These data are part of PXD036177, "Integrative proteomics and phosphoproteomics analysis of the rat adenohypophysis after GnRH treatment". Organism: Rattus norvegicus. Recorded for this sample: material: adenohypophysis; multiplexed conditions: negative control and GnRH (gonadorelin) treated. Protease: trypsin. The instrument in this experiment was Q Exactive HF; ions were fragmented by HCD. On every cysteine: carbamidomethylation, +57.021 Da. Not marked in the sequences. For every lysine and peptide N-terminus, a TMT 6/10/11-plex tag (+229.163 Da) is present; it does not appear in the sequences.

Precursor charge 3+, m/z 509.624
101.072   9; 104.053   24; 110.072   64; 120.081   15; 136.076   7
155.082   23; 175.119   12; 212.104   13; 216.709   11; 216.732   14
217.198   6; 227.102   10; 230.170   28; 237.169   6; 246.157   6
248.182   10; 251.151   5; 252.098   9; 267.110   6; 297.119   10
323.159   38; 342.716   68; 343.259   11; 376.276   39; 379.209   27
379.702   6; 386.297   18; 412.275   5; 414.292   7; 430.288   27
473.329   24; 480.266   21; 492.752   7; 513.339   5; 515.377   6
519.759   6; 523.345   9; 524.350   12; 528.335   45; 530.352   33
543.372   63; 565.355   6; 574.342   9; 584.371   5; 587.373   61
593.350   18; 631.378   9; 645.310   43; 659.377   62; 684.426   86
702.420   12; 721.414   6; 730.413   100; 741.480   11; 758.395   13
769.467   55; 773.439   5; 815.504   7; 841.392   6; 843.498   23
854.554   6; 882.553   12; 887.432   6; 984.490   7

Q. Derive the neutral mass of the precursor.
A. Applying (m/z − 1.00728) × 3 yields 1525.850 Da.

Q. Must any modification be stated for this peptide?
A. No, there is none to report.

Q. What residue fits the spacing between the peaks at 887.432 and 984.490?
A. The spacing comes out at 97.058. That corresponds to proline (P), residue mass 97.053.

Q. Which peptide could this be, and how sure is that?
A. LSLPEIHEGFR, 0.99

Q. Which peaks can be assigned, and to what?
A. 110.07 [H immonium] | 120.08 [F immonium] | 175.12 [y1] | 230.17 [tag ion] | 323.16 [y5^2] | 343.26 [b1] | 379.21 [y3] | 379.70 [y6^2] | 412.28 [b2-H2O] | 430.29 [b2] | 492.75 [y8^2] | 515.38 [a3] | 543.37 [b3] | 645.31 [y5] | 758.40 [y6] | 769.47 [b5] | 854.55 [a6] | 882.55 [b6] | 887.43 [y7] | 984.49 [y8]
Looks chimeric with: ALNMAIPGGPK/3 at m/z 509.64, with 376.28 [y1] | 414.29 [b2] | 473.33 [y2] | 528.34 [b3] | 530.35 [y3] | 587.37 [y4] | 659.38 [b4] | 684.43 [y5] | 730.41 [b5] | 843.50 [b6]